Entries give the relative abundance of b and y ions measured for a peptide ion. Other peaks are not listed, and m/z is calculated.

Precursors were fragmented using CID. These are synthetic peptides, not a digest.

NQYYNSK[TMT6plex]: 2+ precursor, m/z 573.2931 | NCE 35
mass 243.109 I 44 ann b2
mass 370.711 I 4 ann y4^2
mass 376.276 I 32 ann y1
mass 406.172 I 81 ann b3
mass 452.242 I 3 ann y5^2
mass 463.308 I 40 ann y2
mass 516.272 I 31 ann y6^2
mass 683.278 I 15 ann b5
mass 740.414 I 82 ann y4
mass 770.310 I 8 ann b6
mass 903.477 I 100 ann y5

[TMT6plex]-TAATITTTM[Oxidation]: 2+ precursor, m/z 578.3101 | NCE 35
mass 166.053 I 13 ann y1
mass 267.101 I 38 ann y2
mass 368.149 I 38 ann y3
mass 402.255 I 7 ann b2
mass 469.196 I 53 ann y4
mass 473.292 I 11 ann b3
mass 683.328 I 7 ann y6
mass 687.424 I 69 ann b5
mass 754.365 I 2 ann y7
mass 788.472 I 69 ann b6
mass 889.519 I 67 ann b7
mass 990.567 I 100 ann b8

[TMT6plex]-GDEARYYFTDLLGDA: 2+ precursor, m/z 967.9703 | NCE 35
mass 402.219 I 15 ann b2
mass 531.261 I 4 ann b3
mass 542.767 I 1 ann b7^2
mass 616.301 I 2 ann b8^2
mass 666.825 I 2 ann b9^2
mass 667.325 I 2 ann y11^2
mass 702.843 I 3 ann y12^2
mass 704.346 I 2 ann y7
mass 724.338 I 57 ann b10^2
mass 758.399 I 3 ann b5
mass 767.365 I 2 ann y13^2
mass 780.880 I 16 ann b11^2
mass 824.878 I 3 ann y14^2
mass 837.422 I 20 ann b12^2
mass 851.415 I 3 ann y8
mass 865.933 I 14 ann b13^2
mass 921.463 I 4 ann b6
mass 923.446 I 100 ann b14^2
mass 1084.526 I 2 ann b7
mass 1231.594 I 2 ann b8
mass 1404.679 I 3 ann y12
mass 1447.669 I 2 ann b10
mass 1533.722 I 12 ann y13
mass 1560.753 I 2 ann b11

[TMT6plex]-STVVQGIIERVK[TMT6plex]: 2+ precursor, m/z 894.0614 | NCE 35
mass 317.202 I 18 ann b1
mass 376.276 I 100 ann y1
mass 418.250 I 29 ann b2
mass 475.344 I 18 ann y2
mass 493.832 I 4 ann y6^2
mass 517.318 I 96 ann b3
mass 522.342 I 7 ann y7^2
mass 586.372 I 18 ann y8^2
mass 616.387 I 62 ann b4
mass 631.445 I 73 ann y3
mass 635.906 I 36 ann y9^2
mass 656.893 I 53 ann b10^2
mass 685.440 I 2 ann y10^2
mass 706.427 I 29 ann b11^2
mass 735.964 I 27 ann y11^2
mass 744.445 I 87 ann b5
mass 760.488 I 20 ann y4
mass 801.467 I 33 ann b6
mass 873.572 I 69 ann y5
mass 914.551 I 49 ann b7
mass 986.656 I 22 ann y6
mass 1027.635 I 38 ann b8
mass 1043.677 I 93 ann y7
mass 1156.677 I 44 ann b9
mass 1171.736 I 89 ann y8
mass 1270.804 I 98 ann y9
mass 1312.779 I 33 ann b10
mass 1369.873 I 20 ann y10
mass 1411.847 I 60 ann b11
mass 1470.921 I 36 ann y11

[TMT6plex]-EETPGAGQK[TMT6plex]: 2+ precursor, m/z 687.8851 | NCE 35
mass 316.700 I 1 ann y4^2
mass 345.211 I 2 ann y5^2
mass 359.213 I 25 ann b1
mass 376.276 I 20 ann y1
mass 393.737 I 3 ann y6^2
mass 444.261 I 3 ann y7^2
mass 488.255 I 54 ann b2
mass 504.334 I 6 ann y2
mass 508.782 I 1 ann y8^2
mass 561.356 I 28 ann y3
mass 589.303 I 59 ann b3
mass 632.393 I 10 ann y4
mass 743.377 I 6 ann b5
mass 786.467 I 100 ann y6
mass 814.414 I 9 ann b6
mass 871.436 I 4 ann b7
mass 887.515 I 32 ann y7
mass 999.494 I 11 ann b8
mass 1016.557 I 22 ann y8

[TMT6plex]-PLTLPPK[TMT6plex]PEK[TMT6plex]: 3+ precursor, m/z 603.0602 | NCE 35
mass 188.642 I 2 ann y1^2
mass 376.276 I 29 ann y1
mass 440.307 I 12 ann b2
mass 480.318 I 10 ann y4^2
mass 505.318 I 3 ann y2
mass 528.845 I 31 ann y5^2
mass 541.355 I 30 ann b3
mass 577.371 I 100 ann y6^2
mass 633.913 I 15 ann y7^2
mass 651.931 I 2 ann b8^2
mass 654.439 I 45 ann b4
mass 684.437 I 10 ann y8^2
mass 716.452 I 10 ann b9^2
mass 740.979 I 3 ann y9^2
mass 751.492 I 2 ann b5
mass 959.629 I 3 ann y4
mass 1056.682 I 6 ann y5
mass 1153.734 I 17 ann y6